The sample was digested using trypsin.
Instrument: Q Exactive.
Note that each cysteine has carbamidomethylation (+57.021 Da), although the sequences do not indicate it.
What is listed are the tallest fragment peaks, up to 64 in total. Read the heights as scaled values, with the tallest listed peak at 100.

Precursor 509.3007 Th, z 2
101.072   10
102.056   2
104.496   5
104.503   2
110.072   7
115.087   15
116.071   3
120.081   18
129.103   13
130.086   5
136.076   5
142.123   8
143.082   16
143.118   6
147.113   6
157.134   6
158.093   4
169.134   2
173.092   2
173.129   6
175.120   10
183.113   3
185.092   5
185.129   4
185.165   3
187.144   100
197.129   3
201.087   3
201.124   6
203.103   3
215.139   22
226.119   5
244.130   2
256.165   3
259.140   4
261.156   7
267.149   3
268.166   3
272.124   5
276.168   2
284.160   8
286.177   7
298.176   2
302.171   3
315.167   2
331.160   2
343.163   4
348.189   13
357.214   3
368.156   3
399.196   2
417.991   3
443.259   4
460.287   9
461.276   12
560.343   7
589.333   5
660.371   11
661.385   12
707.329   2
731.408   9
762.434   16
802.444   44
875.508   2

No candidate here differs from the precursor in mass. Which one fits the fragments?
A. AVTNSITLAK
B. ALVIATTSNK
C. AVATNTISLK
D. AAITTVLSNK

D = AAITTVLSNK. Per candidate, the matched b and y ions number 1 for A, 4 for B, 1 for C and 11 for D.

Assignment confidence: confident, 99%
Interpreted peaks:
- y1, 147.11
- y2, 261.16
- y3, 348.19
- y4, 461.28
- y5, 560.34
- y6, 661.39
- y7, 762.43
- y8, 875.51
- b2, 143.08
- b3, 256.17
- b4, 357.21
- y1-H2O, 129.10
- y1-NH3, 130.09
- y2-NH3, 244.13
- y3-NH3, 331.16
- y4-H2O, 443.26
- a2, 115.09
- internal-AIT-H2O, 268.17
- internal-TTV-H2O, 284.16
- internal-AIT, 286.18
- internal-TTV, 302.17
- internal-LSN, 315.17